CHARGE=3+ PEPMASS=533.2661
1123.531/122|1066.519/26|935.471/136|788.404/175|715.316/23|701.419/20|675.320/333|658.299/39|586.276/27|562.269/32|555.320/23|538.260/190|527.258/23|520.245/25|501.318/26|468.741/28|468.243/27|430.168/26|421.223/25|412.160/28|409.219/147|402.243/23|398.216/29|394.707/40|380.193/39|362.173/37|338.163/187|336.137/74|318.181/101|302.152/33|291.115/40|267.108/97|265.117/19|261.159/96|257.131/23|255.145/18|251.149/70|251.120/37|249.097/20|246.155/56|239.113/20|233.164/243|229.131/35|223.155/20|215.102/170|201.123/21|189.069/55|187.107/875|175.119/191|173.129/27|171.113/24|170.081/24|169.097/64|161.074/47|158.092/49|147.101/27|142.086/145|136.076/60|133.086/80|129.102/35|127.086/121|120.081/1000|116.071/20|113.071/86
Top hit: DVFLGMFLHEYAR, firm, 99%
Monoisotopic mass: 1596.7759 Da
Explained intensity: 84%
Cleavages seen: 11 of 12
Protein: Albumin (ALB, A0A6I9IHM8)
Protein positions: 347-359
Species: Vicugna pacos
Neutral mass: 1596.776 Da
Fragment assignments: 120.081: imm F; 187.107: a2; 675.320: y5; 233.164: internal FL-CO; 175.119: y1; 538.260: y4; 338.163: y5^2+; 788.404: y6; 215.102: b2; 409.219: y3; 935.471: y7; 1123.531: y9; 318.181: internal FLG; 267.108: internal HE; 261.159: internal FL; 336.137: internal GMF; 251.149: internal LH; 136.076: imm Y; 246.155: y2; 189.069: internal GM; 158.092: y1-NH3; 161.074: internal GM-CO; 394.707: y6^2+; 658.299: y5-NH3; 380.193: internal LHE; 362.173: b3; 229.131: y2-NH3; 302.152: internal LGM; 562.269: y9^2+; 398.216: internal FLH; 412.160: internal HEY-H2O; 468.741: y7^2+ M+1; 468.243: y7^2+; 430.168: internal HEY; 1066.519: y8; 171.113: internal LG; 527.258: parent-H2O^3+; 239.113: internal HE-CO; 223.155: internal LH-CO; 249.097: internal HE-H2O

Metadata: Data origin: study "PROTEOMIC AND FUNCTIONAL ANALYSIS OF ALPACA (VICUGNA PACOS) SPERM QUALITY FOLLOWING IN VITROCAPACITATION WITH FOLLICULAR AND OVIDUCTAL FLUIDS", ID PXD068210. This sample is of Vicugna pacos origin. The study asks how follicular fluid and oviductal fluid from the peri-ovulatory female tract shape alpaca sperm capacitation. Pooled sperm were incubated in Fert-TALP alone or with 20% follicular or oviductal fluid, and sperm function and proteomes were compared. The fluids themselves were also profiled. The runs here are duplicate injections of pooled follicular fluid. Sample conditions: material: follicular fluid; time: preovulatory (7-9 mm follicles). Proteolytic enzyme: trypsin. For these measurements the instrument was Q Exactive and fragmentation was done by HCD.